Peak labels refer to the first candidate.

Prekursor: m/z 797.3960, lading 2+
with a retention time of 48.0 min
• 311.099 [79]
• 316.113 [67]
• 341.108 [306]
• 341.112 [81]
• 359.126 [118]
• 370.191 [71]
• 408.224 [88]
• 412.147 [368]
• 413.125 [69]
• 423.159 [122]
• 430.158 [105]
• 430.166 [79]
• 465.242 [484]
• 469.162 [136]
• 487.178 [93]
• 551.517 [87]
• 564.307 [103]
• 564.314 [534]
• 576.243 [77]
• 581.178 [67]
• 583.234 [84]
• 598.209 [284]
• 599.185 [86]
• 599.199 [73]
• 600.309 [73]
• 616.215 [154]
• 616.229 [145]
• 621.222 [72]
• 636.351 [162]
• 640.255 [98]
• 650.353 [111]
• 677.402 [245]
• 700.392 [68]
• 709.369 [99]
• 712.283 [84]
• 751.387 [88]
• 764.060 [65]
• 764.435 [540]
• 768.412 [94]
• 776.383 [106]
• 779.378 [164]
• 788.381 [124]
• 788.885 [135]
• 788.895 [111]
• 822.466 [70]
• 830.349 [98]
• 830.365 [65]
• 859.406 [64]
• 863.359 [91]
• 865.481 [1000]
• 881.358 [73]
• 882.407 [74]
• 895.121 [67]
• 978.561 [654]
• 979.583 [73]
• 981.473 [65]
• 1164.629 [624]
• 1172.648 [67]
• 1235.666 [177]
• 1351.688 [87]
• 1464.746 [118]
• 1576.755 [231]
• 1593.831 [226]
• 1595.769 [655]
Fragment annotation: y3 +NFK = 408.224; y4 +G = 465.242; y5 +V = 564.314; y6 +L = 677.402; y7 +S = 764.435; y8 +T = 865.481; y9 +L = 978.561; y11 +GE = 1164.629; y12 +A = 1235.666; y14 +ND = 1464.746; b3 +END = 359.126; b4 +A = 430.158; b5 +G = 487.178; b6 +E = 616.215; b8 +LT = 830.349; b3-H2O = 341.108; b4-H2O = 412.147; b4-NH3 = 413.125; b5-H2O = 469.162; b6-H2O = 598.209; b6-NH3 = 599.199; b7-NH3 = 712.283; p-H2O 2+ = 788.381; p-NH3 2+ = 788.885
First choice: ENDAGELTSLVGNFK
Est. probability: 0.99
Modified residues: none; Monoisotopic mass: 1592.7682 Da; Precursor mass error: +5.8 ppm; Matched intensity: 60%; Bonds covered: 11 of 14; Residues the ladder does not order: N2-D3, N13-K15

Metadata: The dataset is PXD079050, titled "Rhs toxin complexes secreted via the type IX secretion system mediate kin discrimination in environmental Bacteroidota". Derived from Chryseobacterium nematophagum. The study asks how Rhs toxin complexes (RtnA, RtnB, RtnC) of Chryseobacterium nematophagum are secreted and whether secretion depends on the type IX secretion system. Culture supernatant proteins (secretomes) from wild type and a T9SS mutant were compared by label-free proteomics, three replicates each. Experimental condition: material: culture supernatant (secreted proteins); genotype: wild type; time: overnight culture; extract: TCA precipitation. Digestion: trypsin. Source instrument: timsTOF HT.